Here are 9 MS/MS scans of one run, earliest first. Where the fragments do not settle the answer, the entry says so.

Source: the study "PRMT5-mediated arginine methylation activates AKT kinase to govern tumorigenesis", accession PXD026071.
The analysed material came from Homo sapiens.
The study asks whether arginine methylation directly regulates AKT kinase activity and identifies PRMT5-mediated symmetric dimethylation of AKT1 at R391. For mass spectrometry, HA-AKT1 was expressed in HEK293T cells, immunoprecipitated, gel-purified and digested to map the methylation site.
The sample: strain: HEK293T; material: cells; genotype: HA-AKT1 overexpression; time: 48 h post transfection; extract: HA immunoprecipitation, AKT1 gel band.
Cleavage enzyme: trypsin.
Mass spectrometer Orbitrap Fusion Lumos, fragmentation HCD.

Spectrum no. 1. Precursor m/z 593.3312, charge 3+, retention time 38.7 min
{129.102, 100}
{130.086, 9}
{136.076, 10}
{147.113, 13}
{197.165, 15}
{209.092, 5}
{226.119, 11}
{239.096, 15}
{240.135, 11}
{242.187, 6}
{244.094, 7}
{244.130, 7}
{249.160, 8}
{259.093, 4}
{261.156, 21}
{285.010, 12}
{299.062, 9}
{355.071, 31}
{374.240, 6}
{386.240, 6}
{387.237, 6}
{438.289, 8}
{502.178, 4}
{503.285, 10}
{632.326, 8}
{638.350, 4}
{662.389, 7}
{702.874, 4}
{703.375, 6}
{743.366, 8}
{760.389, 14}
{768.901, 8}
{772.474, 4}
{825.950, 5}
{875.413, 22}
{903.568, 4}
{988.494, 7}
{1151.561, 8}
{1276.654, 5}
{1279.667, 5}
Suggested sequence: KIKEKYIDQEELNK
Confidence: 99%
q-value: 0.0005
Assigned peaks:
129.102  y1-18
130.086  y1-17
136.076  immonium Y
147.113  y1
242.187  b2
244.094  internal-DQ
244.130  y2-17
259.093  internal-EE
261.156  y2
374.240  y3
386.240  internal-KEK
387.237  b6-17^2
502.178  internal-DQEE
503.285  y4
632.326  y5
638.350  b10^2
702.874  b11^2
703.375  b11^2 isotope
743.366  y6-17
760.389  y6
768.901  y12^2
772.474  b6-18
875.413  y7
903.568  b7
988.494  y8
1151.561  y9
1279.667  y10

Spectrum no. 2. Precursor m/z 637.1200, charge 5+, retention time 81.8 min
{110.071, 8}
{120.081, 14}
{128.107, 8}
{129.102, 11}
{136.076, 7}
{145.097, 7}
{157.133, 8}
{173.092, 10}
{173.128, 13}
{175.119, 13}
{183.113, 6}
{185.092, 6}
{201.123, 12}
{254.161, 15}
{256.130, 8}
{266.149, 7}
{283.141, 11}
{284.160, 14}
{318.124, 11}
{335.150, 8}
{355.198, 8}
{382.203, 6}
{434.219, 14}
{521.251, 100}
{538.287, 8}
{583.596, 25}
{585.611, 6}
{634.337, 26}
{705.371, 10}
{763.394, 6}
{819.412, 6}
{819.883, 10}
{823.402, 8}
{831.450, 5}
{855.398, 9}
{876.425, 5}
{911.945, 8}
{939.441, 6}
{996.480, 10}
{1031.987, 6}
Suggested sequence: VTTALGGSVLTGRTM(ox)HC(cam)HLDAPANAISVC(cam)R
Confidence: 90%
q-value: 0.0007
Organism: Homo sapiens
Assigned peaks:
110.071  immonium H
145.097  internal-TA-28
173.092  internal-TA
173.128  a2
175.119  y1
183.113  b2-18
201.123  b2
283.141  internal-PAN
284.160  b3-18
318.124  y2-17
335.150  y2
355.198  b4-18
434.219  y3
521.251  y4
634.337  y5
705.371  y6
819.412  y7

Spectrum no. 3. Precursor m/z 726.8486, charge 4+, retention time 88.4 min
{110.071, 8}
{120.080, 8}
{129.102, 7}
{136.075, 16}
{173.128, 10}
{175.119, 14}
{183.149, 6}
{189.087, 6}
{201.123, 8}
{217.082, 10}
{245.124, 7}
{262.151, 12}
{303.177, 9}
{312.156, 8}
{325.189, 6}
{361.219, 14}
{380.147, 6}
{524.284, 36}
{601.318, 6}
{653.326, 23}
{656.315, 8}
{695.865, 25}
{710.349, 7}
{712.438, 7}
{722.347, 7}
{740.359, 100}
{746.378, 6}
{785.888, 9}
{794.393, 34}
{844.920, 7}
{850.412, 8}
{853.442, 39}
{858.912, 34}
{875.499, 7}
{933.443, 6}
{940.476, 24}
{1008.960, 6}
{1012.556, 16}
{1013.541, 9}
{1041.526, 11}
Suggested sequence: LSELLRYHTSQSGDEM(ox)TSLSEYVSR
Confidence: 99%
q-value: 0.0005
Organism: Homo sapiens
Assigned peaks:
110.071  immonium H
136.075  immonium Y
173.128  a2
175.119  y1
189.087  internal-TS
201.123  b2
217.082  internal-SE
245.124  y2-17
262.151  y2
312.156  b3-18
361.219  y3
380.147  internal-SEY
524.284  y4
653.326  y5
712.438  b6
722.347  b19^3
740.359  y6
785.888  b14-17^2
794.393  b14^2
853.442  y7
858.912  b15^2
875.499  b7
940.476  y8
1012.556  b8
1041.526  y9

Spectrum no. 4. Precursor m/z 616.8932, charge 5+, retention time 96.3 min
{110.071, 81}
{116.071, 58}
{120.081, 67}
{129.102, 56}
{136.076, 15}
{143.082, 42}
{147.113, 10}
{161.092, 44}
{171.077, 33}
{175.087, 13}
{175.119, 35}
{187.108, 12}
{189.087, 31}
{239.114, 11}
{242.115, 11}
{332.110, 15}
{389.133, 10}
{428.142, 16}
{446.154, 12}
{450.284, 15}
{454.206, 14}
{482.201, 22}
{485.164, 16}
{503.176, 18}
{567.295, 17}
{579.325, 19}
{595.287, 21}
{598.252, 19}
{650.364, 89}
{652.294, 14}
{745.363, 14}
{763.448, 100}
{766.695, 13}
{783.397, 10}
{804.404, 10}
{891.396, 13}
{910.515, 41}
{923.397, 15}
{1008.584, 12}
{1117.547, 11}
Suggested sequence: STAGDTHLGGEDFDNRM(ox)VNHFIAEFKR
Confidence: 90%
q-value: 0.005
Organism: Homo sapiens
Assigned peaks:
110.071  immonium H
120.081  immonium F
161.092  a2
171.077  b2-18
175.119  y1
189.087  b2
239.114  internal-TH
242.115  b3-18
450.284  y3
579.325  y4
650.364  y5
763.448  y6
766.695  y19^3
910.515  y7

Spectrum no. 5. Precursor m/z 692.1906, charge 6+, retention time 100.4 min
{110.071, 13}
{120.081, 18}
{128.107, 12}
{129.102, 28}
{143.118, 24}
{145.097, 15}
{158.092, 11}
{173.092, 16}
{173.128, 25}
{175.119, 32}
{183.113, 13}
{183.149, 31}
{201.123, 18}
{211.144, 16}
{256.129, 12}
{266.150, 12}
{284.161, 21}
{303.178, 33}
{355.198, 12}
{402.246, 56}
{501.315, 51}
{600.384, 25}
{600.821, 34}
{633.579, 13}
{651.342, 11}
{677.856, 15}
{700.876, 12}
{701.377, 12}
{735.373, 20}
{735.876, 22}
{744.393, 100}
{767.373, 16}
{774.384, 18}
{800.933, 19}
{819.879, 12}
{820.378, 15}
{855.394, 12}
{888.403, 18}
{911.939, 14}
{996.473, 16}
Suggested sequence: VTTALGGSVLTGRTM(ox)HC(cam)HLDAPANAISVC(cam)RDAAQVVVAGR
Confidence: 90%
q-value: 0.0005
Organism: Homo sapiens
Assigned peaks:
110.071  immonium H
145.097  internal-TA-28
158.092  y1-17
173.092  internal-TA
173.128  a2
175.119  y1
183.113  b2-18
201.123  b2
284.161  b3-18
303.178  y3
355.198  b4-18
402.246  y4
501.315  y5
600.384  y6
651.342  y12^2
700.876  y13^2
701.377  y13^2 isotope
735.876  y14-17^2
744.393  y14^2
800.933  y15^2

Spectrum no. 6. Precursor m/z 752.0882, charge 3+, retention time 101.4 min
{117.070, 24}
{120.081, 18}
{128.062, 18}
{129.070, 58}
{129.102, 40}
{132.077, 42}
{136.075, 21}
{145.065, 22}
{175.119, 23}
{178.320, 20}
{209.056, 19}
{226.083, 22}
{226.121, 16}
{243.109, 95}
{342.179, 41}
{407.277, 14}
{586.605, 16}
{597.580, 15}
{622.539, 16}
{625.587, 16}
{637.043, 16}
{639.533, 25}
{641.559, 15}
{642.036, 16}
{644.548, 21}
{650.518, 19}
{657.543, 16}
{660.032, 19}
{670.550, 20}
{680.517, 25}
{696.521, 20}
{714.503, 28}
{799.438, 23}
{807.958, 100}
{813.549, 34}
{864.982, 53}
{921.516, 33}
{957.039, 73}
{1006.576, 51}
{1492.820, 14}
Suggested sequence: NQVALNPQNTVFDAKRLIGR
Confidence: 90%
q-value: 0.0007
Organism: Homo sapiens
Assigned peaks:
120.081  immonium F
175.119  y1
226.083  b2-17
226.121  internal-PQ
243.109  b2
342.179  b3
407.277  y7^2
799.438  y14-17^2
807.958  y14^2
813.549  y7
864.982  y15^2
921.516  y16^2
957.039  y17^2
1006.576  y18^2

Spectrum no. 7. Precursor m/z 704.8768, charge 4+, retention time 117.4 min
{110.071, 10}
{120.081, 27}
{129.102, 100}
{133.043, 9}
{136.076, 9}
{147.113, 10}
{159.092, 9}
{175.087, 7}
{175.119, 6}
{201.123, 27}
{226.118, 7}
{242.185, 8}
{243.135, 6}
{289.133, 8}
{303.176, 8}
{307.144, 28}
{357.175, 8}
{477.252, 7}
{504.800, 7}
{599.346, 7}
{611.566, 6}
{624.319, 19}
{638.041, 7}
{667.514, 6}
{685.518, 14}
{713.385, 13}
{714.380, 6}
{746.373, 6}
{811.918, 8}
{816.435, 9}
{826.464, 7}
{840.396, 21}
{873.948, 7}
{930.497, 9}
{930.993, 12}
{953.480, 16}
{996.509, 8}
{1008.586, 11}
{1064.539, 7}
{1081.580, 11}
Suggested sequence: DIKLENLMLDKDGHIKITDFGLC(cam)K
Confidence: 50%
Other contenders: DLKLENLMLDKDGHIKITDFGLC(cam)K - 50%
These differ only by I and L, which have the same mass.
Assigned peaks, taking the likeliest candidate:
110.071  immonium H
120.081  immonium F
129.102  y1-18
133.043  immonium C(cam)
147.113  y1
201.123  a2
242.185  internal-IK
243.135  internal-LE
289.133  y2-18
307.144  y2
357.175  internal-LEN
477.252  y4
599.346  b5
624.319  y5
713.385  b6
811.918  b14^2
816.435  y14^2
826.464  b7
840.396  y7
873.948  y15^2
930.497  y16^2
930.993  y16^2 isotope
953.480  y8
1064.539  y9-17
1081.580  y9

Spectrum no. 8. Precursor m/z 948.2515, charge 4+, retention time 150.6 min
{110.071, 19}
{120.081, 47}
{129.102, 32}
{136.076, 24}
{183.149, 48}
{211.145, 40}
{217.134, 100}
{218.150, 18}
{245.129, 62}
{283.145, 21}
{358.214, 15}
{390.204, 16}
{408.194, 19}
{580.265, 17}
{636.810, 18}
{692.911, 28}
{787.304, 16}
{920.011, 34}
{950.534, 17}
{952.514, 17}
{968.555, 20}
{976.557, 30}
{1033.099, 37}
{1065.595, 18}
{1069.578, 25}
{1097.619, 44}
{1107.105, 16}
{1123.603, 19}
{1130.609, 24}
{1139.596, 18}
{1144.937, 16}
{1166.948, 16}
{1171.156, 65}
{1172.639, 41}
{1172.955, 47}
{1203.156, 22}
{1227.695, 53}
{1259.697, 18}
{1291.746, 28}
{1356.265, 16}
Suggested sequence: LPFYNQDHEKLFELILM(ox)EEIRFPRTLGPEAK
Confidence: 60%
Assigned peaks:
110.071  immonium H
120.081  immonium F
129.102  y1-18
136.076  immonium Y
183.149  a2
211.145  b2
218.150  y2
358.214  b3
390.204  internal-LFE
408.194  internal-PFY
636.810  b10^2
692.911  y12^2
968.555  y9
1097.619  y10-18
1144.937  y28^3
1171.156  y20-64^2
1203.156  y20^2
1227.695  y21-64^2
1259.697  y21^2

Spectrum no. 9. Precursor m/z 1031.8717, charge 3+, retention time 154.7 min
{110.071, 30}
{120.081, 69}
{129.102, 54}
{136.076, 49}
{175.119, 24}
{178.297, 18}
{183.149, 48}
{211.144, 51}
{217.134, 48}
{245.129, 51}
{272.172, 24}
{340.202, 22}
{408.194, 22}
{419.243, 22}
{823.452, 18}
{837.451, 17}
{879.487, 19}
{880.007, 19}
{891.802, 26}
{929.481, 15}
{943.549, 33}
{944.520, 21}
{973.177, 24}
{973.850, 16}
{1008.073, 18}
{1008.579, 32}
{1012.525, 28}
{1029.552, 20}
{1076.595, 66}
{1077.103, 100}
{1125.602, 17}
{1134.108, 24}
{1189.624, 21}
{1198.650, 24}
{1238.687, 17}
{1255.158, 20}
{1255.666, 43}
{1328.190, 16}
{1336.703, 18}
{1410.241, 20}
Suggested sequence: LPFYNQDHEKLFELILM(ox)EEIRFPR
Confidence: 60%
Assigned peaks:
110.071  immonium H
120.081  immonium F
136.076  immonium Y
175.119  y1
183.149  a2
211.144  b2
272.172  y2
340.202  b3-18
408.194  internal-PFY
419.243  y3
929.481  y7-17
1029.552  y8-64
1189.624  y9-17